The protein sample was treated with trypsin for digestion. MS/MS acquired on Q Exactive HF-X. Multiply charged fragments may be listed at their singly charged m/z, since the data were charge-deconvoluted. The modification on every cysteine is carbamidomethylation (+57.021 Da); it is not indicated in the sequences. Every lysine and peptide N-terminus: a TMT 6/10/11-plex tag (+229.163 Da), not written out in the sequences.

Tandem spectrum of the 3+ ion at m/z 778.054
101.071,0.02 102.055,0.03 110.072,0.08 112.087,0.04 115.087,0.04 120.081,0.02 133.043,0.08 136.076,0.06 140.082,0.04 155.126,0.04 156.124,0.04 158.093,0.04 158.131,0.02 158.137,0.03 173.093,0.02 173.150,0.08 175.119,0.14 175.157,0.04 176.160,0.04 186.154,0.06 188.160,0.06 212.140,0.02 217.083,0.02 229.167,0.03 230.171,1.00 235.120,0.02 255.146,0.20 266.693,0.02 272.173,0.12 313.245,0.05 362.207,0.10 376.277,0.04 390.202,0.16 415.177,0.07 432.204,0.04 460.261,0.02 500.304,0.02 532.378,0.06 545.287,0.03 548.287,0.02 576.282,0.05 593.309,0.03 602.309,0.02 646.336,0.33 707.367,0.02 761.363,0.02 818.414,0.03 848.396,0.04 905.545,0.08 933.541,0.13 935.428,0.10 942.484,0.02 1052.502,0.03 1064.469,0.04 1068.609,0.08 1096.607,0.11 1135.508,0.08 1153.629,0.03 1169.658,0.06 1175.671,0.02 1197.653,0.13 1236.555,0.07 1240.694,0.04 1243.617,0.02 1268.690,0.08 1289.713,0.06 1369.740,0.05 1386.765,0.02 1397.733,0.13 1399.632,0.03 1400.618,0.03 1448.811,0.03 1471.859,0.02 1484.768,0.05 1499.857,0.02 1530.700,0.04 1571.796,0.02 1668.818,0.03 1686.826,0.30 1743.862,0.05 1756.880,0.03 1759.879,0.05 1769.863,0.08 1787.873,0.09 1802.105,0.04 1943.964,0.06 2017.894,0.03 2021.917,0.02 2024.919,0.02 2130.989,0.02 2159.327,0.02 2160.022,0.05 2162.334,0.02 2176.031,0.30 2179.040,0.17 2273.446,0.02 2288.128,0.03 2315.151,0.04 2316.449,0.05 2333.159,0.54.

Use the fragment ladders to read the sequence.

The precursor at m/z 778.054, charge 3+, has a neutral mass of 2331.140 Da.

y series, read from the C-terminus, beginning at water plus a proton (19.018):
y1 175.119: +156.101 = R
y2 272.173: +97.054 = P
y3 432.204: +160.031 = C(+57.02)
y4 545.287: +113.083 = L/I
y5 646.336: +101.049 = T
y6 761.363: +115.027 = D
y7 848.396: +87.033 = S
y8 935.428: +87.032 = S
y9 1064.469: +129.041 = E
y10 1135.508: +71.039 = A
y11 1236.555: +101.047 = T
y12 1399.632: +163.077 = Y
y13 1756.880: +357.248 = K(+229.16)
How far from the last y ion to MH+? 575.27 = possibly C(+57.02) + W, after taking off the terminal +229.16 (order not shown)

The b series goes from the N-terminus, and its starting value is a proton (1.007):
b1 390.202: +389.195 = C(+57.02) with the terminal +229.16
b2 576.282: +186.080 = W
b3 933.541: +357.259 = K(+229.16)
b4 1096.607: +163.066 = Y
b5 1197.653: +101.046 = T
b6 1268.690: +71.037 = A
b7 1397.733: +129.043 = E
b8 1484.768: +87.035 = S
b9 1571.796: +87.028 = S
b10 1686.826: +115.030 = D
b11 1787.873: +101.047 = T

The peptide assignment is CWKYTAESSDTLCPR, for which the calculated mass is 2331.139 Da. Telling L from I takes more than these masses.

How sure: 99%
Peak labels: 175.12: y1, 272.17: y2, 432.20: y3, 545.29: y4, 646.34: y5, 761.36: y6, 848.40: y7, 935.43: y8, 1064.47: y9, 1135.51: y10, 1236.56: y11, 1399.63: y12, 1756.88: y13, 390.20: b1, 576.28: b2, 933.54: b3, 1096.61: b4, 1197.65: b5, 1268.69: b6, 1397.73: b7, 1484.77: b8, 1571.80: b9, 1686.83: b10, 1787.87: b11, 158.09: y1-NH3, 255.15: y2-NH3, 415.18: y3-NH3, 1668.82: b10-H2O, 1769.86: b11-H2O, 362.21: a1, 548.29: a2, 905.55: a3, 1068.61: a4, 1169.66: a5, 1240.69: a6, 1369.74: a7, 1759.88: a11, 173.09: internal TA, 217.08: internal ES, 102.06: imm(E), 112.09: imm(R-NH3), 133.04: imm(C(cam)), 136.08: imm(Y), 230.17: cleaved tag